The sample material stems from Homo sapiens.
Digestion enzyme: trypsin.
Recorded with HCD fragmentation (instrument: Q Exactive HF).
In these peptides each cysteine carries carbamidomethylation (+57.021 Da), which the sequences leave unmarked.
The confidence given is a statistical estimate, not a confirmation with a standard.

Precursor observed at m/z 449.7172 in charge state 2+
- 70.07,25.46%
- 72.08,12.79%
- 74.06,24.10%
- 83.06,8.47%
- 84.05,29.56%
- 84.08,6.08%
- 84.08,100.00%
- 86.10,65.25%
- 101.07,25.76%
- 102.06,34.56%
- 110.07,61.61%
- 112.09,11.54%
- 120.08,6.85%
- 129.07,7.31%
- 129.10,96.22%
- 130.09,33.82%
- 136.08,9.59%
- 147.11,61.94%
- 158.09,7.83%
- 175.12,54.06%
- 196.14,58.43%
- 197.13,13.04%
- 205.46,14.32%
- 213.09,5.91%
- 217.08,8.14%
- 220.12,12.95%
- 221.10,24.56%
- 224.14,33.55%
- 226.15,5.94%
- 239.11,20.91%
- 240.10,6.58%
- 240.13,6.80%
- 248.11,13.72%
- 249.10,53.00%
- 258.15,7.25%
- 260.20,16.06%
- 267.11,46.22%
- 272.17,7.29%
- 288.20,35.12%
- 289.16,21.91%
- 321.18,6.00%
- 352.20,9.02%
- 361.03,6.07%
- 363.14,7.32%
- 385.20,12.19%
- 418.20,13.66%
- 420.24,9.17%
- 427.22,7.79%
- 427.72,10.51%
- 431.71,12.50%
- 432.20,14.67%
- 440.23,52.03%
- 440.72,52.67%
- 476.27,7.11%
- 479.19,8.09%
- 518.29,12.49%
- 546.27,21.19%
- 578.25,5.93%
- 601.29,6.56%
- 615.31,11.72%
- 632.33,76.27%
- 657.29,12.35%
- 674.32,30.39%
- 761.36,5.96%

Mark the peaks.
70.07 imm. P, 72.08 imm. V, 84.05 imm. E-H2O, 84.08 imm. K-NH3, 102.06 imm. E, 110.07 imm. H, 129.10 y1-H2O, 130.09 y1-NH3, 147.11 y1, 239.11 a2, 240.10 b4^2, 249.10 b2-H2O, 267.11 b2, 321.18 y3, 420.24 y4, 479.19 b4, 578.25 b5, 615.31 y6-NH3, 632.33 y6, 761.36 y7

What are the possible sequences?
HEPDVSSK
Match confidence: confident, 99%
Other possibilities: none

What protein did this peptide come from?
Cilia- and flagella-associated protein 97 (CFAP97, Q9P2B7), residues 315 to 322.

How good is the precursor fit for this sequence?
Error in ppm: +0.7 (calculated m/z 449.7169).

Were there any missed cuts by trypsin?
No, none.